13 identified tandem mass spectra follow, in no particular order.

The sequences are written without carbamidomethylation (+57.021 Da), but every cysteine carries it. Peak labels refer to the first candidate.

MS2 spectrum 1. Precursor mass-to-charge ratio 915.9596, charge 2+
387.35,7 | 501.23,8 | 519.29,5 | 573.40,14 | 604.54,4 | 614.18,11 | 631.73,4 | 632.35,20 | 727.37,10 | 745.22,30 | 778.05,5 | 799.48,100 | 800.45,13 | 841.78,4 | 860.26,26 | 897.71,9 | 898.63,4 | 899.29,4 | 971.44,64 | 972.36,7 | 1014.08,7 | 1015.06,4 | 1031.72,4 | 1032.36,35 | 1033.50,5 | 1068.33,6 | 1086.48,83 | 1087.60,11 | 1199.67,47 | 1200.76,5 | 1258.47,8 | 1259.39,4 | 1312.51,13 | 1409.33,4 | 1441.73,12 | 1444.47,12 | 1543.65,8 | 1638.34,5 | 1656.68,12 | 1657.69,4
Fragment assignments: y3 at 387.35 | y5 at 573.40 | y7 at 799.48 | y9 at 971.44 | y10 at 1086.48 | y11 at 1199.67 | y12 at 1312.51 | y13 at 1441.73 | y14^2+ at 778.05 | b4 at 519.29 | b5 at 632.35 | b6 at 745.22 | b7 at 860.26 | b9 at 1032.36 | b11 at 1258.47 | b13 at 1444.47 | b14 at 1543.65 | b15 at 1656.68 | y10-18 at 1068.33 | b4-18 at 501.23 | b5-18 at 614.18 | b6-18 at 727.37 | b8-18 at 899.29 | y7 iso1 at 800.45 | y9 iso1 at 972.36 | b9 iso1 at 1033.50 | y10 iso1 at 1087.60 | y11 iso1 at 1200.76 | b11 iso1 at 1259.39 | b15 iso1 at 1657.69
Candidate: EFIELLDGDPEGEVLR
P(correct): 0.99
Calculated monoisotopic mass: 1829.9047 Da
Share of listed intensity explained: 92%

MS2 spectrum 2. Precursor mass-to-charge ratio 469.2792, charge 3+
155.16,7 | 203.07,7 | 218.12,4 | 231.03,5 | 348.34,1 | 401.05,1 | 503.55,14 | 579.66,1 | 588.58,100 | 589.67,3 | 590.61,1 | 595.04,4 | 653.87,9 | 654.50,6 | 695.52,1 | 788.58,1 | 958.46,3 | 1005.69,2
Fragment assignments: y2 at 218.12 | y9 at 1005.69 | y9^2+ at 503.55 | y11^2+ at 588.58 | y12^2+ at 653.87 | b2 at 231.03 | b11^2+ at 595.04 | a2 at 203.07
Candidate: VMGIPHLVILDAK
P(correct): 0.90
Calculated monoisotopic mass: 1404.8163 Da
Share of listed intensity explained: 85%
Taxon: Oryza sativa

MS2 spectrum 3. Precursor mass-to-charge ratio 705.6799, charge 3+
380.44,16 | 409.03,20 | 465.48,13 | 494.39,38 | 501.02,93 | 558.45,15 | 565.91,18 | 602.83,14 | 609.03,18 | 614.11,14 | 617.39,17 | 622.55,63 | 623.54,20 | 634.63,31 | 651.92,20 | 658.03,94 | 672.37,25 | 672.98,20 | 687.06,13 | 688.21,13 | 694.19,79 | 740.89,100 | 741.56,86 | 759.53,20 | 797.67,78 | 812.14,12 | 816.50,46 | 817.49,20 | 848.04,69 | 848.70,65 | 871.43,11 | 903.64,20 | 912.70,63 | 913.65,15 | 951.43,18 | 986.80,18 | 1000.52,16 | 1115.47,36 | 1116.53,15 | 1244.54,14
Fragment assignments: y4 at 494.39 | y5 at 622.55 | y6 at 759.53 | y6^2+ at 380.44 | y7 at 816.50 | y7^2+ at 409.03 | y8^2+ at 465.48 | y11 at 1244.54 | y12^2+ at 672.37 | y13^2+ at 740.89 | y14^2+ at 797.67 | y15^2+ at 848.04 | y15^3+ at 565.91 | y16^2+ at 912.70 | y16^3+ at 609.03 | y17^3+ at 658.03 | y18^3+ at 687.06 | b8 at 871.43 | y16-18^2+ at 903.64 | b6-18 at 617.39 | y9^2+ or b9^2+ at 501.02 | b10^2+ or y10^2+ at 558.45 | y11-18^2+ or b17^3+ at 614.11 | b9 or y9 at 1000.52 | b10 or y10 at 1115.47 | y5 iso1 at 623.54 | y7 iso1 at 817.49
Candidate: GSFETIHVEDALGHQFATR
P(correct): 0.99
Calculated monoisotopic mass: 2114.0181 Da
Share of listed intensity explained: 71%

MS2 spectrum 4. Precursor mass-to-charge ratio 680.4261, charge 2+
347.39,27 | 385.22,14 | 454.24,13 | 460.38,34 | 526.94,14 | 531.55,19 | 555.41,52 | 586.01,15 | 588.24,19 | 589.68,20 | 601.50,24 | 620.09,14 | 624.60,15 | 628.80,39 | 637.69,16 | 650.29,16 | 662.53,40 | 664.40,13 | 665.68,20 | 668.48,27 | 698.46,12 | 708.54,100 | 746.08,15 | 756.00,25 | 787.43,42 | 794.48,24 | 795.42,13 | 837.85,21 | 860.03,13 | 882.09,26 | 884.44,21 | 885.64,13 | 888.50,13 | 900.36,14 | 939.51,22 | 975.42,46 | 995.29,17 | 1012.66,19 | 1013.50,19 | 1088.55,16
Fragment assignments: y4 at 460.38 | y7 at 787.43 | y8 at 888.50 | y9 at 975.42 | y10 at 1088.55 | y11^2+ at 601.50 | b4 at 385.22 | b9 at 900.36 | b5-18 at 454.24
Candidate: SAILSTLTIIISK
P(correct): 0.99
Calculated monoisotopic mass: 1358.8385 Da
Share of listed intensity explained: 23%

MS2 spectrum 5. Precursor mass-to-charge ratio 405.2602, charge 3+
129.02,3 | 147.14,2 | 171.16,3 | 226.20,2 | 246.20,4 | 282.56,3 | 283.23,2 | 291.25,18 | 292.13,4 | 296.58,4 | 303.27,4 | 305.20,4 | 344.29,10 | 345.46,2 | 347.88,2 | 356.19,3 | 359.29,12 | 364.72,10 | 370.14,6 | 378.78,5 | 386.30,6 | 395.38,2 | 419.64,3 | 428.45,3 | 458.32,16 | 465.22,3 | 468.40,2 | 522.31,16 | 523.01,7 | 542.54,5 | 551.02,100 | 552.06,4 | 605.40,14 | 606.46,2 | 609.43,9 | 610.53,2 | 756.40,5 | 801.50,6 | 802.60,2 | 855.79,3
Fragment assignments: y1 at 147.14 | y2 at 246.20 | y3 at 359.29 | y4 at 458.32 | y5 at 605.40 | y5^2+ at 303.27 | y7 at 801.50 | y8^2+ at 465.22 | y9^2+ at 522.31 | y10^2+ at 551.02 | b2 at 171.16 | b6 at 609.43 | b6^2+ at 305.20 | b7 at 756.40 | b7^2+ at 378.78 | b8^2+ at 428.45 | y1-18 at 129.02 | y5 iso1 at 606.46 | b6 iso1 at 610.53 | y7 iso1 at 802.60
Candidate: LGNKPVFVLVK
P(correct): 0.99
Calculated monoisotopic mass: 1212.7594 Da
Share of listed intensity explained: 69%

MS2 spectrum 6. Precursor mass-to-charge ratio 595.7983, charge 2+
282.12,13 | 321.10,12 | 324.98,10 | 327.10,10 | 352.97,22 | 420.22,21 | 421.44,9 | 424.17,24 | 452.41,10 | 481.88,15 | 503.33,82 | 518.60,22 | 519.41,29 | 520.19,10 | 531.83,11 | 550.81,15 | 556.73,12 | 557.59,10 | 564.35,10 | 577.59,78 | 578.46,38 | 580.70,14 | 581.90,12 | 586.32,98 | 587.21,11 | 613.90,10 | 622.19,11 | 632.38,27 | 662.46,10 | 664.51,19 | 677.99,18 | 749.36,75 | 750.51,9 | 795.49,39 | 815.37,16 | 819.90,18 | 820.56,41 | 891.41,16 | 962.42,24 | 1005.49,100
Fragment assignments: y4 at 420.22 | y6 at 662.46 | y7 at 749.36 | y8 at 820.56 | y9 at 891.41 | y10 at 962.42 | y10^2+ at 481.88 | b3-18 at 282.12 | b5-18 at 424.17 | prec-18^2+ at 586.32 | y7 iso1 at 750.51
Candidate: EVAAASEISGEK
P(correct): 0.99
Calculated monoisotopic mass: 1189.5826 Da
Share of listed intensity explained: 34%
Taxon: Oryza sativa

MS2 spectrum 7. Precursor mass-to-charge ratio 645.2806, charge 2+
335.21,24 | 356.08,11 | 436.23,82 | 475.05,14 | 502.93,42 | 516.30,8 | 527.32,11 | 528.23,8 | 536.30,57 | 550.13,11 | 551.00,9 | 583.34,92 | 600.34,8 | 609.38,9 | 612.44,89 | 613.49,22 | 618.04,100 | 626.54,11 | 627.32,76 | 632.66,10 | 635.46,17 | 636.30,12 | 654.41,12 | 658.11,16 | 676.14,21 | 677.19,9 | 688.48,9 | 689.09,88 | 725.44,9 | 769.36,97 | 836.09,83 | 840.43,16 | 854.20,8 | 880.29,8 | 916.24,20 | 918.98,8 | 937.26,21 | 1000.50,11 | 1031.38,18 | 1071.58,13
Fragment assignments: y3 at 335.21 | y4 at 436.23 | y5 at 583.34 | y6 at 654.41 | y7 at 769.36 | y9 at 1031.38 | y9^2+ at 516.30 | b7 at 854.20 | b3-18 at 356.08 | b8-18 at 937.26
Candidate: EEDFDAFTSTK
P(correct): 0.99
Calculated monoisotopic mass: 1288.5459 Da
Share of listed intensity explained: 31%

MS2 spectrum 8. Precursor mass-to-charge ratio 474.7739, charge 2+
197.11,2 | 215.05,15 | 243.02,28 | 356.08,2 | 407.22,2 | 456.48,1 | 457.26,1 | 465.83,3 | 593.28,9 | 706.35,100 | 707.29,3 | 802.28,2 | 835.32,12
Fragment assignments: y3 at 407.22 | y5 at 593.28 | y6 at 706.35 | y7 at 835.32 | b2 at 243.02 | b3 at 356.08 | b7 at 802.28 | a2 at 215.05 | prec-18^2+ at 465.83 | y6 iso1 at 707.29
Candidate: IELDAFLK
P(correct): 0.99
Calculated monoisotopic mass: 947.5328 Da
Share of listed intensity explained: 98%
Taxon: Oryza sativa

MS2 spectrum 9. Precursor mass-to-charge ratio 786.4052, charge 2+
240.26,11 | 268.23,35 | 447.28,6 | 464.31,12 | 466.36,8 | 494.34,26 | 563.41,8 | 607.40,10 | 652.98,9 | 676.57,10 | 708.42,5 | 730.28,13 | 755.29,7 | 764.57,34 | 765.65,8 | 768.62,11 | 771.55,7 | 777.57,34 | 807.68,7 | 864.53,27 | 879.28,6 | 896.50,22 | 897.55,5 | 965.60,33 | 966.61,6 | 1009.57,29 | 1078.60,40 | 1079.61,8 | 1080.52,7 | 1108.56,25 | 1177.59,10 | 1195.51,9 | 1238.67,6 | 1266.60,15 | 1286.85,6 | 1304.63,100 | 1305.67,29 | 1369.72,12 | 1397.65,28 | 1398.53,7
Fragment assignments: y4 at 464.31 | y5 at 563.41 | y6 at 676.57 | y7 at 807.68 | y8 at 864.53 | y9 at 965.60 | y10 at 1078.60 | y12 at 1304.63 | y12^2+ at 652.98 | b2 at 268.23 | b4 at 494.34 | b5 at 607.40 | b6 at 708.42 | b8 at 896.50 | b9 at 1009.57 | b10 at 1108.56 | b12 at 1266.60 | b13 at 1397.65 | y4-17 at 447.28 | y12-18 at 1286.85 | b11-18 at 1177.59 | a2 at 240.26 | a4 at 466.36 | a12 at 1238.67 | a13 at 1369.72 | prec-18^2+ at 777.57 | b8 iso1 at 897.55 | y9 iso1 at 966.61 | y10 iso1 at 1079.61 | y12 iso1 at 1305.67 | b13 iso1 at 1398.53
Candidate: [Gln->pyro-Glu]-QRPELTGMLVSAMR
P(correct): 0.99
Calculated monoisotopic mass: 1570.7960 Da
Share of listed intensity explained: 85%

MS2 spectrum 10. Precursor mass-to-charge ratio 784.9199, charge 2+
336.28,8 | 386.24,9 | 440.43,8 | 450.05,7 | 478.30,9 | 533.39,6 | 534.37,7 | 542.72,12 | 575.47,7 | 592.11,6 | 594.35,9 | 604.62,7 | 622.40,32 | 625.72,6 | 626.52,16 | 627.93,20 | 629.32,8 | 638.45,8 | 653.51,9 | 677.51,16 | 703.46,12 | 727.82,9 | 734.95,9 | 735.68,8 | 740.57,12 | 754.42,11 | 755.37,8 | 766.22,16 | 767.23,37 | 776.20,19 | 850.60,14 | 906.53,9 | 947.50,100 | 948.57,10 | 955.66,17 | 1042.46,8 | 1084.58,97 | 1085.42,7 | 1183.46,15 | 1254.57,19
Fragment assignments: y6 at 703.46 | y7 at 850.60 | y8 at 947.50 | y9 at 1084.58 | y9^2+ at 542.72 | y11 at 1254.57 | y11^2+ at 627.93 | y12^2+ at 677.51 | y13^2+ at 727.82 | b4 at 386.24 | b6 at 622.40 | y5-17 at 629.32 | b9-17 at 906.53 | a6 at 594.35 | prec-18^2+ at 776.20 | y8 iso1 at 948.57 | y9 iso1 at 1085.42
Candidate: NTVAVHPFGWTALR
P(correct): 0.99
Calculated monoisotopic mass: 1567.8259 Da
Share of listed intensity explained: 62%

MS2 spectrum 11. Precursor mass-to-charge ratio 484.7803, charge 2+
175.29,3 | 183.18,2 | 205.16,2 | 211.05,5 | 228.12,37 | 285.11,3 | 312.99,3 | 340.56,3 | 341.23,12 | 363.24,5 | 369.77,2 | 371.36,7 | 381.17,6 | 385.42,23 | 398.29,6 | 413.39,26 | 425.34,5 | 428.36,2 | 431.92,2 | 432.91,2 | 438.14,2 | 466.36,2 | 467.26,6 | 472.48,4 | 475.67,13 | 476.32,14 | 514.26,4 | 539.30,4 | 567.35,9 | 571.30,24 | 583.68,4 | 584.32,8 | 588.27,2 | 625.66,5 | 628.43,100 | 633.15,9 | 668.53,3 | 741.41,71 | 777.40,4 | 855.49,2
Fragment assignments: y3 at 385.42 | y4 at 514.26 | y5 at 571.30 | y6 at 628.43 | y7 at 741.41 | y7^2+ at 371.36 | y8 at 855.49 | b2 at 228.12 | b3 at 341.23 | b4 at 398.29 | b6 at 584.32 | b2-17 at 211.05 | b4-17 at 381.17 | b6-17 at 567.35 | b8-17 at 777.40 | prec-18^2+ at 475.67
Candidate: LNIGGEPIR
P(correct): 0.99
Calculated monoisotopic mass: 967.5451 Da
Share of listed intensity explained: 74%

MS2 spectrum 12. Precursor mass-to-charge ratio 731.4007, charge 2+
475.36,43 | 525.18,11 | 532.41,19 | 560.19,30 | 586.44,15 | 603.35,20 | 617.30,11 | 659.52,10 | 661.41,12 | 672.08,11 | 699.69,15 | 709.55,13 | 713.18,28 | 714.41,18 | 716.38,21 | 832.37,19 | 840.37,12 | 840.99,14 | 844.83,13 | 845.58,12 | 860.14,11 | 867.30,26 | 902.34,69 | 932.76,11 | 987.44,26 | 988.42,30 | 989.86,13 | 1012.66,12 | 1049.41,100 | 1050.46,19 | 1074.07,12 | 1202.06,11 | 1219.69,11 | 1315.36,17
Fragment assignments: y4 at 475.36 | y5 at 603.35 | y6 at 716.38 | y8 at 902.34 | y9 at 1049.41 | y9^2+ at 525.18 | b5 at 560.19 | b6 at 617.30 | b9 at 987.44 | y9 iso1 at 1050.46
Candidate: ADLIFGEIQSQIK
P(correct): 0.99
Calculated monoisotopic mass: 1460.7875 Da
Share of listed intensity explained: 49%

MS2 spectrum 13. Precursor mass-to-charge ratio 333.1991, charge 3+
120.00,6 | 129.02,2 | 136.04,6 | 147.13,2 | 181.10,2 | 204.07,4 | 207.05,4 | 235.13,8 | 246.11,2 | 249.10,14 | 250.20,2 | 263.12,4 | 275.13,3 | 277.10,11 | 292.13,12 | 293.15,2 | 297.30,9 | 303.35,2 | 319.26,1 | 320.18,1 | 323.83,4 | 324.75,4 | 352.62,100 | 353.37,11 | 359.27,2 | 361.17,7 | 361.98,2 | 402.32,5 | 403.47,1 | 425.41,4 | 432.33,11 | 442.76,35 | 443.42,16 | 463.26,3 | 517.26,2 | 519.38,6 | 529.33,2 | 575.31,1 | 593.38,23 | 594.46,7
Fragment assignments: y1 at 147.13 | y2 at 246.11 | y3 at 359.27 | y5 at 593.38 | y5^2+ at 297.30 | y6^2+ at 361.17 | y7^2+ at 442.76 | b2 at 277.10 | a2 or y4^2+ at 249.10 | Y immonium at 136.04 | y5 iso1 at 594.46
Candidate: LYQPHLVK
P(correct): 0.99
Calculated monoisotopic mass: 996.5757 Da
Share of listed intensity explained: 34%
Taxon: Oryza sativa

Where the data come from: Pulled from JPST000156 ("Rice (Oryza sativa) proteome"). The sample comes from Oryza sativa. Tryptic digests of cultured rice cell proteins, optionally fractionated by SCX or IEF; nanoLC-MS/MS on an LTQ Orbitrap hybrid ion trap-orbitrap. Protein digestion was performed with trypsin. The instrument was LTQ Orbitrap. Fragments were measured at unit resolution, so match them within 0.5 m/z.